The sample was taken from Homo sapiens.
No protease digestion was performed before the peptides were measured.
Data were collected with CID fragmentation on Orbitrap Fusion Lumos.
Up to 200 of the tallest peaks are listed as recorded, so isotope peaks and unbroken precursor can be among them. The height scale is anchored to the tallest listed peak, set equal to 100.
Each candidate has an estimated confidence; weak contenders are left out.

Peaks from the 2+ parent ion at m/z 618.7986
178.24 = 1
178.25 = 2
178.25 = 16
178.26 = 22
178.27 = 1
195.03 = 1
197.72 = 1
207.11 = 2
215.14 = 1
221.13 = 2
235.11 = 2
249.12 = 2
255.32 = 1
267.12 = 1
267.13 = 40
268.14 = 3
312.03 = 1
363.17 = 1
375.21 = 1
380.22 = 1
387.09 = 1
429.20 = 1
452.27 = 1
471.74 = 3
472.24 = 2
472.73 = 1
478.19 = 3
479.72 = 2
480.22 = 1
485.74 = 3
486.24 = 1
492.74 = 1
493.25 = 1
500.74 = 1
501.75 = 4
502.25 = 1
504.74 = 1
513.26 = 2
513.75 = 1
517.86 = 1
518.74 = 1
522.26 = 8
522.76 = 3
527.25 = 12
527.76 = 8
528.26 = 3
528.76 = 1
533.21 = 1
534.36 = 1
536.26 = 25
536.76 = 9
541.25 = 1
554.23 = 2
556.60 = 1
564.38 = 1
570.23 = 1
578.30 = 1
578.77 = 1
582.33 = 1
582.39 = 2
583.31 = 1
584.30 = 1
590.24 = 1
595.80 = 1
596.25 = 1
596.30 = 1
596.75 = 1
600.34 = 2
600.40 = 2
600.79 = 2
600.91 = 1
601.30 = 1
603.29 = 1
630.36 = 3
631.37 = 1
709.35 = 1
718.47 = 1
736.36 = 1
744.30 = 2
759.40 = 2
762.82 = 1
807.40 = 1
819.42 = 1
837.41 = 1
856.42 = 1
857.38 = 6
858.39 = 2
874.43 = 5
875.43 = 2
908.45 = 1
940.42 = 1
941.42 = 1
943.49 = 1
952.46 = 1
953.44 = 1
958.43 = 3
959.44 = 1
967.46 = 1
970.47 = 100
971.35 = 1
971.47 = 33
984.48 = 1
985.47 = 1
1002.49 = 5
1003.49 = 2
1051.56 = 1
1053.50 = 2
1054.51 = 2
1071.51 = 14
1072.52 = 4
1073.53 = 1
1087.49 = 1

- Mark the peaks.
  a2	207.11
internal-IT	215.14
b2	235.11
y2-H2O	249.12
y2	267.13
y2 M+1	268.14
b3	363.17
y3	380.22
b7 2+	429.20
b4	478.19
b8 2+	485.74
b8 2+ M+1	486.24
y8-H2O 2+	492.74
y8-H2O 2+ M+1	493.25
y8 2+	501.75
y8 2+ M+1	502.25
b9-H2O 2+	527.25
b9-H2O 2+ M+1	527.76
b9-H2O 2+ M+2	528.26
b9-H2O 2+ M+3	528.76
b9 2+	536.26
b9 2+ M+1	536.76
y5	630.36
y5 M+1	631.37
b6	744.30
y6	759.40
y7-H2O	856.42
b7	857.38
b7 M+1	858.39
y7	874.43
y7 M+1	875.43
b8-H2O	952.46
b8-NH3	953.44
b8	970.47
b8 M+1	971.47
y8-H2O	984.48
y8-NH3	985.47
y8	1002.49
y8 M+1	1003.49
b9-H2O	1053.50
b9-H2O M+1	1054.51
b9	1071.51
b9 M+1	1072.52

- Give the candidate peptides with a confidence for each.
  YAQDEHLITF
P(correct): 99%